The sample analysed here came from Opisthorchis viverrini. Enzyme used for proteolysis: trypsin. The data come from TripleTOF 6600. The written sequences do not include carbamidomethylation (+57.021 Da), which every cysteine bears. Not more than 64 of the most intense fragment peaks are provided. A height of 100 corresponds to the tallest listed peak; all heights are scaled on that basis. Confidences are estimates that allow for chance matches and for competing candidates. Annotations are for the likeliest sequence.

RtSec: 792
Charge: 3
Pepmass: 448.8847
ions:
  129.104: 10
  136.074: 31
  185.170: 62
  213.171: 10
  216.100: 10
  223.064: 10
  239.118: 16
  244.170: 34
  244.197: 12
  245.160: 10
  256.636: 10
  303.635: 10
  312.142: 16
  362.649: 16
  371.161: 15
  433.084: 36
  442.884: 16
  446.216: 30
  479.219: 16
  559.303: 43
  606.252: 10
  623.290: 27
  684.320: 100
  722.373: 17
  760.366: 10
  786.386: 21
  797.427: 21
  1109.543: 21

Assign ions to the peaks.
244.170: y2, 446.216: y4, 559.303: y5, 722.373: y6, 239.118: b2, 623.290: b5, 312.142: b5²⁺, 129.104: y1-H2O, 606.252: b5-NH3, 303.635: b5-NH3²⁺, 442.884: p-H2O³⁺, 136.074: imm(Y)

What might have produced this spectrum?
THQQQYLSDPK (90%)

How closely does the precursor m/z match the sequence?
Since the calculated m/z is 448.8896, the error works out to -10.9 ppm.